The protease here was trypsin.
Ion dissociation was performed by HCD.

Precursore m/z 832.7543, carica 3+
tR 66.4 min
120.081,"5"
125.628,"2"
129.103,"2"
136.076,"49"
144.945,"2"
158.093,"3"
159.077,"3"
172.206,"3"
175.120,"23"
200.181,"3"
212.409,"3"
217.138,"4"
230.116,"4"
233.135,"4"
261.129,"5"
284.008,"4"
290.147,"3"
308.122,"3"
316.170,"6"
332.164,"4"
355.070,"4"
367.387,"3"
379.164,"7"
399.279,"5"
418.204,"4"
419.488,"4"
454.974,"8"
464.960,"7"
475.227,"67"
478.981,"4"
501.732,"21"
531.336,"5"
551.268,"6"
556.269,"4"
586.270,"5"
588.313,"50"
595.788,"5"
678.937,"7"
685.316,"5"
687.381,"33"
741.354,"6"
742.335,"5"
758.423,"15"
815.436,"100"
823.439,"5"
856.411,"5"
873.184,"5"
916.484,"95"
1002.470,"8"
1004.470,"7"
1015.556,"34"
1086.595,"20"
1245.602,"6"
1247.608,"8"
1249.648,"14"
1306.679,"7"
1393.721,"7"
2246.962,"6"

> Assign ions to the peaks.
175.120 y1 +R, 290.147 y2 +D, 418.204 y3 +Q, 475.227 y4 +G, 588.313 y5 +L, 687.381 y6 +V, 758.423 y7 +A, 815.436 y8 +G, 916.484 y9 +T, 1015.556 y10 +V, 1086.595 y11 +A, 1249.648 y12 +Y, 1306.679 y13 +G, 1393.721 y14 +S, 261.129 b2 +M(+15.99)L, 332.164 b3 +A, 1004.470 b9, 1247.608 b12 +VSG, 158.093 y1-NH3, 685.316 b6-H2O, 742.335 b7-H2O, 856.411 b8-NH3, 233.135 a2, 159.077 int. TG, 230.116 int. TGA, 379.164 int. SGYA, 136.076 imm Y

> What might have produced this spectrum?
M(+15.99)LAAWNGLMVSGYAVTGAVLGQDR
Match confidence: high, 99%

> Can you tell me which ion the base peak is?
Assignment for m/z 815.436: y8, i.e. the last 8 residues (GAVLGQDR), charge 1+.

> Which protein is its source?
Spermatogenesis-associated protein 20 (SPATA20, Q8TB22), residues 504 to 527.